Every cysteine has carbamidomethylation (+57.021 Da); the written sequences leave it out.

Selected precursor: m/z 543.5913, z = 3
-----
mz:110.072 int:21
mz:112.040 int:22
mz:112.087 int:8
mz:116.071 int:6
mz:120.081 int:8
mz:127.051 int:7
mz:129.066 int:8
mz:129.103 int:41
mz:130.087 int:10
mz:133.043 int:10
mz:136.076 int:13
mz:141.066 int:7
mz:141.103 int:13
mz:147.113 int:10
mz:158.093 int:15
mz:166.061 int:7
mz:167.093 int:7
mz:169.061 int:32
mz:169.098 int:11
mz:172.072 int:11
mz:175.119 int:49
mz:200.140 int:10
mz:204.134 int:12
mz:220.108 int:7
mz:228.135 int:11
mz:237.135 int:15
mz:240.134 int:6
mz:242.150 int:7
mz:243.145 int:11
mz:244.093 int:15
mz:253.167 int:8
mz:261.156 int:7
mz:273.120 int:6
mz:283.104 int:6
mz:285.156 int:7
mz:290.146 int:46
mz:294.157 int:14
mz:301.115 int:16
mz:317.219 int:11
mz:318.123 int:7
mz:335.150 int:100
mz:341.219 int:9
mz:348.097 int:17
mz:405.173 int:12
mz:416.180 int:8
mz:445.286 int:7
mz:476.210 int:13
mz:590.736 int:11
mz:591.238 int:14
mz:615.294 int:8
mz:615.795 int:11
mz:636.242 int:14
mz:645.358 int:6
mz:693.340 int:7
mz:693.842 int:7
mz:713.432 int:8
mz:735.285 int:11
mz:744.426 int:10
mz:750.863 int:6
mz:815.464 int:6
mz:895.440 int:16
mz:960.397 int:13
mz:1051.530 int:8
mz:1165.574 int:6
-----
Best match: (+42.01)-SGGGVIRGPAGNNDCR
Confidence in the match: 90%
PTMs: acetylation on the N-terminus
Matched intensity: 38%
Bond coverage: 7 of 15
Protein's organism: Mus musculus
Observed mass: 1627.752 Da
Fragment annotation:
335.150,y2
175.119,y1
169.061,b2-H2O
301.115,b4
158.093,y1-NH3
244.093,b3
960.397,y9
615.795,y11++ M+1
735.285,y6
172.072,internal GGG
133.043,immonium C(cam)
615.294,y11++
112.087,immonium R-NH3
693.842,y13++ M+1
693.340,y13++
318.123,y2-NH3
273.120,a4
283.104,b4-H2O

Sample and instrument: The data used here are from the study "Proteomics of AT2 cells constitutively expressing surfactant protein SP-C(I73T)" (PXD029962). The sample was obtained from Mus musculus. Proteomic comparison of isolated lung alveolar type 2 cells from postnatal day 21 mice. Mice carry the surfactant protein C I73T knock-in mutation, with or without AT2-specific Emc3 deletion, and are compared with controls. The aim is to see how Emc3 loss changes the proteome altered by the mutation. Digest: trypsin. Run on Q Exactive HF, fragmented with HCD.